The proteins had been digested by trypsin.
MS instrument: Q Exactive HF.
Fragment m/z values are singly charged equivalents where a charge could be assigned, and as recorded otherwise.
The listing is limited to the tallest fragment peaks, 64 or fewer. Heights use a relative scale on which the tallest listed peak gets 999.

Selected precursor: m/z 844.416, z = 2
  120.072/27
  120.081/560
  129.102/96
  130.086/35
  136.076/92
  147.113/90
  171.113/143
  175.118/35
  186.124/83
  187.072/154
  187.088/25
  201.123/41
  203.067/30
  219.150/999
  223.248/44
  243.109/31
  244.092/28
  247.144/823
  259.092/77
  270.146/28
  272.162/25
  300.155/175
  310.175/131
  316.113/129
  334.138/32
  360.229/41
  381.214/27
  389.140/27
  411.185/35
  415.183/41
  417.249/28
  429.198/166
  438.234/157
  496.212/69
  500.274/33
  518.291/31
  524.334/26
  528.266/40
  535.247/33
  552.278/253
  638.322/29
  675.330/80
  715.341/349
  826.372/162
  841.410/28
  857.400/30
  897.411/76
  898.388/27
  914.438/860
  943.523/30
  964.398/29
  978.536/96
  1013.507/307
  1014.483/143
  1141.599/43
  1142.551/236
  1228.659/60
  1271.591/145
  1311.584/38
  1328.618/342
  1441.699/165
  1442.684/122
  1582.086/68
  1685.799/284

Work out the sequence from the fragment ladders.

Converting the precursor at m/z 844.416 (2+) to neutral mass gives 1686.817 Da.

y fragments, read from the C-terminus, starting with one water and one proton (19.018):
y1 147.113: +128.095 = K
y2 310.175: +163.062 = Y
y3 381.214: +71.039 = A
y4 438.234: +57.020 = G
y5 552.278: +114.044 = N
y6 715.341: +163.063 = Y
y8 914.438: +199.097 = a gap consistent with A + Q
y9 1013.507: +99.069 = V
y10 1142.551: +129.044 = E
y11 1271.591: +129.040 = E
y12 1328.618: +57.027 = G
y13 1441.699: +113.081 = L/I
MH+ minus the last y ion: 246.13 = a gap consistent with F + V

In the b series, reading runs from the N-terminus and begins at a proton (1.007):
b2 247.144: +246.137 = a gap consistent with F + V
b3 360.229: +113.085 = L/I
b4 417.249: +57.020 = G
b6 675.330: +258.081 = maybe E + E

The steps fix <246.137>LGEEV<199.097>YNGAYK, where a mass stands for residues that they leave open. Any L could be I.

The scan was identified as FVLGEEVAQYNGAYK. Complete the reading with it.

FV accounts for the 246.137 gap (calc. 246.137).
AQ accounts for the 199.097 gap (calc. 199.096).
Peptide mass: 1686.825 Da (calculated).

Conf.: 99%
Interpreted peaks:
- 120.08: imm F
- 129.10: y1-H2O
- 130.09: y1-NH3
- 136.08: imm Y
- 147.11: y1
- 171.11: internal-LG
- 187.07: internal-GE
- 219.15: a2
- 243.11: internal-NGA
- 247.14: b2
- 259.09: internal-EE
- 300.16: internal-LGE
- 310.18: y2
- 316.11: internal-GEE
- 360.23: b3
- 381.21: y3
- 415.18: internal-GEEV
- 417.25: b4
- 429.20: internal-LGEE
- 438.23: y4
- 535.25: y5-NH3
- 552.28: y5
- 675.33: b6
- 715.34: y6
- 826.37: y7-NH3
- 897.41: y8-NH3
- 914.44: y8
- 1013.51: y9
- 1142.55: y10
- 1271.59: y11
- 1311.58: y12-NH3
- 1328.62: y12
- 1441.70: y13